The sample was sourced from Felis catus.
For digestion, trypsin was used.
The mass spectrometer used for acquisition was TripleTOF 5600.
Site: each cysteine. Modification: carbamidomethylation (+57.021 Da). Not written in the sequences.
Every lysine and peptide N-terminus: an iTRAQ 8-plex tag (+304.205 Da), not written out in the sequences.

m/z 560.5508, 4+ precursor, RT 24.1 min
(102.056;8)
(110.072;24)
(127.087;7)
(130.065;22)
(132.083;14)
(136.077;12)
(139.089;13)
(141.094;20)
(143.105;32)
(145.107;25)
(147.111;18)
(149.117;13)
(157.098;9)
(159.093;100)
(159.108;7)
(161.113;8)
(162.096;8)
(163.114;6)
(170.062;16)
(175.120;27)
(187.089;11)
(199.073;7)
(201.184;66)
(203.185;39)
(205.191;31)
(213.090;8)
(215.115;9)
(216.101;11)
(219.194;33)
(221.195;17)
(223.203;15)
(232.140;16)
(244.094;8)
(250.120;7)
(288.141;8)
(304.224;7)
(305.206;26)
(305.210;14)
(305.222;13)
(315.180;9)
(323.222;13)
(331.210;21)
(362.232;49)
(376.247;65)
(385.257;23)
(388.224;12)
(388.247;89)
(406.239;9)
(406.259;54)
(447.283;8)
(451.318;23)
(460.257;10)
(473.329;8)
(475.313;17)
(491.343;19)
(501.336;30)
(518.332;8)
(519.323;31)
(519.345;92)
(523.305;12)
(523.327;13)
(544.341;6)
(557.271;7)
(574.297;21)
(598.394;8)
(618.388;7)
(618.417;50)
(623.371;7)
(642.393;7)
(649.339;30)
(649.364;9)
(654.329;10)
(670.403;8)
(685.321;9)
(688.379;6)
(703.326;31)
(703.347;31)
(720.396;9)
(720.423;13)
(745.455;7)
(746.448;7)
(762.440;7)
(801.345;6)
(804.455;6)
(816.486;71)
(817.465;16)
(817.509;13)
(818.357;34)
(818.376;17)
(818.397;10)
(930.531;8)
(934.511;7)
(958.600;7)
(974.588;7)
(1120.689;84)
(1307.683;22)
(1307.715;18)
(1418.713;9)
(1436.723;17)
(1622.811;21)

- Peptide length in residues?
  14 residues.

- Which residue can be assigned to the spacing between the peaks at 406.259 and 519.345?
  The gap is 113.086, which matches leucine or isoleucine (L/I), residue mass 113.084.

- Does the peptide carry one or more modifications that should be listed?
  None.

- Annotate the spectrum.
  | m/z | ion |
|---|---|
| 175.120 | y1 +R |
| 232.140 | y2 +G |
| 331.210 | y3 +V |
| 460.257 | y4 +E |
| 574.297 | y5 +N |
| 703.347 | y6 +E |
| 406.259 | b1 +T |
| 519.345 | b2 +I |
| 618.417 | b3 +V |
| 215.115 | y2-NH3 |
| 557.271 | y5-NH3 |
| 685.321 | y6-H2O |
| 1418.713 | y10-NH3 |
| 501.336 | b2-H2O |
| 491.343 | a2 |
| 102.056 | immonium E |
| 159.093 | immonium W |

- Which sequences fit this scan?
  TIVWEGKNENEVGR [high]

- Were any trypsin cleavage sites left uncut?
  n = 1; after K7.

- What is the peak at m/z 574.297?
  The peak at m/z 574.297 is the ion y5, which here means the last 5 residues (NEVGR), charge 1+.

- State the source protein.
  GDP-mannose 4,6-dehydratase (GMDS, A0ABI7ZR90), residues 280 to 293.

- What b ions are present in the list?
  b1, b2 and b3.